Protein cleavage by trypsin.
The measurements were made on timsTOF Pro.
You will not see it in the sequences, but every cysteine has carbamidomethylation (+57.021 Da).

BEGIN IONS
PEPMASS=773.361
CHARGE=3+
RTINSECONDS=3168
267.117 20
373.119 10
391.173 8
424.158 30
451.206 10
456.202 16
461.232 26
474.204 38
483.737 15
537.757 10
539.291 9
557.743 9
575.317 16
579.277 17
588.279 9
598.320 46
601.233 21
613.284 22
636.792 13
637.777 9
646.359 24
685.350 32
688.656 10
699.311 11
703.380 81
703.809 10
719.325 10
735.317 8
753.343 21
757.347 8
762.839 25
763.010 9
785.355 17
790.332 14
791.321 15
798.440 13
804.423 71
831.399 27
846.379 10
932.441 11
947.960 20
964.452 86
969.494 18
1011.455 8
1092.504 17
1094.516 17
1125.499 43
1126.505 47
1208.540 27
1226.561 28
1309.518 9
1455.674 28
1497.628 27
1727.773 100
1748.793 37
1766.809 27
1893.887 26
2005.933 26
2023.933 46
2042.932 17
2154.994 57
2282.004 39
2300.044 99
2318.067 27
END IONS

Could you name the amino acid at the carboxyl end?
Lysine, K.

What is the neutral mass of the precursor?
2317.061 Da = 3 × (m/z − 1.00728).

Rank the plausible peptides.
1. YMEKPSQFGGTQCTGALWEK (0.99)

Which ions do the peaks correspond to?
y8+ (964.452) | y6+ (703.380) | y7+ (804.423) | y19+ (2154.994) | b10+ iso1 (1126.505) | y18+ (2023.933) | b10+ (1125.499) | y16-H2O+ (1748.793) | b3+ (424.158) | b11+ (1226.561) | b13-NH3+ (1497.628) | y16+ (1766.809) | b11-H2O+ (1208.540) | y18-H2O+ (2005.933) | y5+ (646.359) | y17++ (947.960) | a2+ (267.117) | b18+ (2042.932) | y9+ (1092.504) | y4+ (575.317) | b7-H2O+ (846.379) | y13-NH3++ (719.325) | y9-H2O++ (537.757) | y10-H2O++ (588.279) | b8+ (1011.455)

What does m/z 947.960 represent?
The ion observed at m/z 947.960 is y17++. It represents the last 17 residues (KPSQFGGTQCTGALWEK), charge 2+.

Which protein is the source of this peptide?
Complement C8 alpha chain (c8a, A0A8D0AGL3, Sander lucioperca), residues 78 to 97.

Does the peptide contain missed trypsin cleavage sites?
It has none.